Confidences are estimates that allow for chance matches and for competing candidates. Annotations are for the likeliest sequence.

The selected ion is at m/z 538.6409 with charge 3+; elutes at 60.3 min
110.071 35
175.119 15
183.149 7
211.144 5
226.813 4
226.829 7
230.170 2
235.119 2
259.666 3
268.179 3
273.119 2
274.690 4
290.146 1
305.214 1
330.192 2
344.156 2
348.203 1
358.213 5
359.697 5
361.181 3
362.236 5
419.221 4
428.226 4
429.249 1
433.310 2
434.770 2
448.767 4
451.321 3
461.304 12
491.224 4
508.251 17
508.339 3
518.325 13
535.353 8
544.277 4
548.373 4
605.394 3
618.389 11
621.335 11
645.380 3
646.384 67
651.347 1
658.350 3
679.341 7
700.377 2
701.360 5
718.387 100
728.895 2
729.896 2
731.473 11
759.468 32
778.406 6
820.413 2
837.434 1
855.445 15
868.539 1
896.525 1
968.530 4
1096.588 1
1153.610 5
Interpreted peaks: y1 +R = 175.12, y2 +D = 290.15, y3 +A = 361.18, y4 +F = 508.25, y5 +I = 621.34, y6 +P = 718.39, y6^2 = 359.70, y7 +H = 855.45, y7^2 = 428.23, y8 +I = 968.53, y9 +Q = 1096.59, y10 +G = 1153.61, b1 +(+304.21)-G = 362.24, b2 +V = 461.30, b3 +G = 518.33, b4 +Q = 646.38, b5 +I = 759.47, b6 +H = 896.53, b6^2 = 448.77, y2-17 = 273.12, y3-17 = 344.16, y4-17 = 491.22, y6-18 = 700.38, y6-17 = 701.36, y7-18 = 837.43, y7-18^2 = 419.22, a2 = 433.31, a4 = 618.39, a5 = 731.47, internal PI-28 = 183.15, internal PI = 211.14, internal HP = 235.12, internal IHP = 348.20, internal PIF = 358.21, internal PIFA = 429.25, internal PIFAD = 544.28, H immonium = 110.07, intact tag = 305.21
Candidate sequences:
1. (+304.21)-GVGQIHPIFADR (very high, 99%)
Mods: a TMTpro tag on the N-terminus | Monoisotopic mass: 1612.9010 Da | Precursor mass error: -0.1 ppm | Backbone bonds with an ion: 11 of 11 | Residues the ladder does not order: none

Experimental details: Digestion: trypsin. The mass spectrometer used for acquisition was Orbitrap Fusion Lumos.